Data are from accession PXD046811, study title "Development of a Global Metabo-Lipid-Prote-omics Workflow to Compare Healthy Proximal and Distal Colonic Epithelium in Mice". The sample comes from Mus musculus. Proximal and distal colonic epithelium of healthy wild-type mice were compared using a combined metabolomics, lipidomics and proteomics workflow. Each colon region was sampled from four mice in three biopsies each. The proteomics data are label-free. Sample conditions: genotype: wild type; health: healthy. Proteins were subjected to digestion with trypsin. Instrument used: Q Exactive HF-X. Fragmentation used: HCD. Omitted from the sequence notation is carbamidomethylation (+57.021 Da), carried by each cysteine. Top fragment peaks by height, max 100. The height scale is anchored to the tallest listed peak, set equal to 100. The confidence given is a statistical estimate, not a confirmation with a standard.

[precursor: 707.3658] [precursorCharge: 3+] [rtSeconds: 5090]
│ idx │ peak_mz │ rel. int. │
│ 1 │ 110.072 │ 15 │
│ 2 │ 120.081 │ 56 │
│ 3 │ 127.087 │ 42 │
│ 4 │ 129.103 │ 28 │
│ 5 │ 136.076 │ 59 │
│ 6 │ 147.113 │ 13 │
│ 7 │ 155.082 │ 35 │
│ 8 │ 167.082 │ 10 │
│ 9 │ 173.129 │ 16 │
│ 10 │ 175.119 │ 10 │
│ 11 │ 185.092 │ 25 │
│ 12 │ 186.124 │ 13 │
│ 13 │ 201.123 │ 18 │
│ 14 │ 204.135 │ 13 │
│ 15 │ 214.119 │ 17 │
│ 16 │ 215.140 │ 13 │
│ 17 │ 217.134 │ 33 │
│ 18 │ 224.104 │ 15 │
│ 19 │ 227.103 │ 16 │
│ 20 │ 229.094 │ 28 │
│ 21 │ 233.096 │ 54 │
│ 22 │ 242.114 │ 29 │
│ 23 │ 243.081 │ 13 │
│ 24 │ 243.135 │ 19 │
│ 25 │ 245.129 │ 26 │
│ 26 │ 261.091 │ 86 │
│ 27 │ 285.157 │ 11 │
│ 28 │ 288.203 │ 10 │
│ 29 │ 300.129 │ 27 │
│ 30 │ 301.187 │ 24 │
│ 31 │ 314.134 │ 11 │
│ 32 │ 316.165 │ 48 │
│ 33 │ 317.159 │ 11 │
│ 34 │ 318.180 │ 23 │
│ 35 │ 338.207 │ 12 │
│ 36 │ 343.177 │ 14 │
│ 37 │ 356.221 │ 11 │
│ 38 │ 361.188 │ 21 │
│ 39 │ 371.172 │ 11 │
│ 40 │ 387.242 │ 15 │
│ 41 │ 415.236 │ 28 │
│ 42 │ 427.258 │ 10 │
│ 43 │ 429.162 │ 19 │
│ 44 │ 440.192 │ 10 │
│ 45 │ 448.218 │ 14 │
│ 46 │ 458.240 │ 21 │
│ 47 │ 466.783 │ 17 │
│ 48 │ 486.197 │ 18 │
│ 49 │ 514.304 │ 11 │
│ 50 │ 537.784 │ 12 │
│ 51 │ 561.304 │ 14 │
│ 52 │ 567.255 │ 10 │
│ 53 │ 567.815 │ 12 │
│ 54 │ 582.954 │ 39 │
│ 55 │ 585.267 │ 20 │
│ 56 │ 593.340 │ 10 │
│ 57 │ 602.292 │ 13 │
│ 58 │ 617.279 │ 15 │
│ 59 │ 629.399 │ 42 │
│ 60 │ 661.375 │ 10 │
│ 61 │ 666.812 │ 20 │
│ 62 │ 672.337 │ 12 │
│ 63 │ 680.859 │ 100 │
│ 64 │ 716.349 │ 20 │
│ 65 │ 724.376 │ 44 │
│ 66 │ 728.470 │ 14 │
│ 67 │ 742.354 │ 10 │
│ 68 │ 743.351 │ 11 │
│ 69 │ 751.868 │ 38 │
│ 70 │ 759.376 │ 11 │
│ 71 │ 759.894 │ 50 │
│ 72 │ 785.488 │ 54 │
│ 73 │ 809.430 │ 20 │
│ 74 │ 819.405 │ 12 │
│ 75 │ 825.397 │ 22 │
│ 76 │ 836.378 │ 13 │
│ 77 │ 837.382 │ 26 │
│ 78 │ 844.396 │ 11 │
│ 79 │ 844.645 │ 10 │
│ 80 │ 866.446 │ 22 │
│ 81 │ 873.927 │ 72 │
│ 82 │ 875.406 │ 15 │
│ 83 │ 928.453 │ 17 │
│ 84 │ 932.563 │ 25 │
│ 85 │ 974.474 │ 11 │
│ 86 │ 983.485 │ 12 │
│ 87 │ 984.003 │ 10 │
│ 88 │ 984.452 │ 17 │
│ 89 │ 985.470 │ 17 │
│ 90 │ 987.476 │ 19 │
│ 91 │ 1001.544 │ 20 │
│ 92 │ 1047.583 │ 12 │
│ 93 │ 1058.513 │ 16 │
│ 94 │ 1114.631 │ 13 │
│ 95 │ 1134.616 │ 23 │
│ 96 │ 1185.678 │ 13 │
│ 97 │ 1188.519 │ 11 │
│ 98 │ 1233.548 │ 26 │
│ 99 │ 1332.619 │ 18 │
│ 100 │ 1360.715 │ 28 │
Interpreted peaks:
y1: 147.113
y3: 301.187
y6: 629.399
y7: 728.470
y8: 785.488
y9: 932.563
y9^2: 466.783
y10: 1047.583
y11: 1134.616
y11^2: 567.815
y13: 1360.715
y13^2: 680.859
y14^2: 724.376
y15^2: 759.894
y16^2: 809.430
y17^2: 866.446
b2: 155.082
b3: 242.114
b6: 602.292
b12: 1188.519
b20^2: 987.476
y1-H2O: 129.103
y7-NH3^2: 356.221
b3-H2O: 224.104
b4-H2O: 371.172
b5-NH3: 486.197
b6-NH3: 585.267
b8-H2O: 742.354
a2: 127.087
a3: 214.119
internal NVA: 285.157
internal SPE: 314.134
internal FNV: 361.188
internal PESD: 429.162
Imm-F: 120.081
Sequence: GPSFNVASPESDFGVSLKGPK
Posterior probability: 0.90
Chemical formula: C95H146N24O31; Monoisotopic mass: 2119.0586 Da; Precursor mass error: +8.0 ppm; Bonds covered: 15 of 20; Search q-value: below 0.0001; From protein: AHNAK nucleoprotein (Ahnak, E9Q616); Residues: 5318-5338; Taxon: Mus musculus; Neutral mass: 2119.076 Da
Looks chimeric with: NNALNQVVLWDK (2+, m/z 707.38): b2 229.094, b3 300.129, y3 448.218, y4 561.304, y8 1001.544, y9 1114.631